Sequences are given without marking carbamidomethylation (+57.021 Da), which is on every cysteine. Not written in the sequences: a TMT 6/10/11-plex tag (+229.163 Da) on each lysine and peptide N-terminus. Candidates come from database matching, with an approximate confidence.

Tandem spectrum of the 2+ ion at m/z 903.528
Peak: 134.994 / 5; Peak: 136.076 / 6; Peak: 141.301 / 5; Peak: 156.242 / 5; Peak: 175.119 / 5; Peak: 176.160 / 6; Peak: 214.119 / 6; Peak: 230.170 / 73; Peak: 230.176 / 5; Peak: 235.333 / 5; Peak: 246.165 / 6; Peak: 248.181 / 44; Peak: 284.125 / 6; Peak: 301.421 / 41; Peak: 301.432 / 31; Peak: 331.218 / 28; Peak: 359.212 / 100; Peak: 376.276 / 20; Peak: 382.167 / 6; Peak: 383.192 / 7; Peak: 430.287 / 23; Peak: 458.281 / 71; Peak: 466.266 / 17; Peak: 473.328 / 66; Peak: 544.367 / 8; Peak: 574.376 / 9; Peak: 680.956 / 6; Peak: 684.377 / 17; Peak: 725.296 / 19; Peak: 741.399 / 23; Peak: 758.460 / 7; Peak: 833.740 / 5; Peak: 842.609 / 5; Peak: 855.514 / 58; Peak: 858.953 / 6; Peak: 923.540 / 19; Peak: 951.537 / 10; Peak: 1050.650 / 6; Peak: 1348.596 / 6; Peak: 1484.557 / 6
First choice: EVPEGPIPPSTPK (secure, 99%)
Modified residues: only the fixed ones; Chemical formula: C77[13C]8H138N16[15N]2O24; Theoretical neutral mass: 1805.0340 Da; Intensity explained: 67%; Observed mass: 1805.041 Da; Order not shown by the fragments: P3-E4, P6-I7, P9-S10
Peak annotations: 376.276 -> y1, 473.328 -> y2, 574.376 -> y3, 758.460 -> y5, 855.514 -> y6, 359.212 -> b1, 458.281 -> b2, 684.377 -> b4, 741.399 -> b5, 951.537 -> b7, 331.218 -> a1, 430.287 -> a2, 923.540 -> a7, 284.125 -> int PEG, 383.192 -> int VPEG, 230.170 -> whole tag

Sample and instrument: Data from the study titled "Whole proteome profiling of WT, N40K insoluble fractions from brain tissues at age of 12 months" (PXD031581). In terms of species, the sample is from Mus musculus. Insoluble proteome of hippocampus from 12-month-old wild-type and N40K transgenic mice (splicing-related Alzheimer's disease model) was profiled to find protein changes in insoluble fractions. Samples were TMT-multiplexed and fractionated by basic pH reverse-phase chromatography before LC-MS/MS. Sample details: run type: fraction series; material: hippocampus; time: 12 months of age; extract: RIPA-insoluble fraction (8 M urea, 2% SDS); tmt mix: wild type and N40K transgenic; fraction: 35. Proteolytic enzyme: trypsin. Data were collected with HCD fragmentation on Q Exactive HF.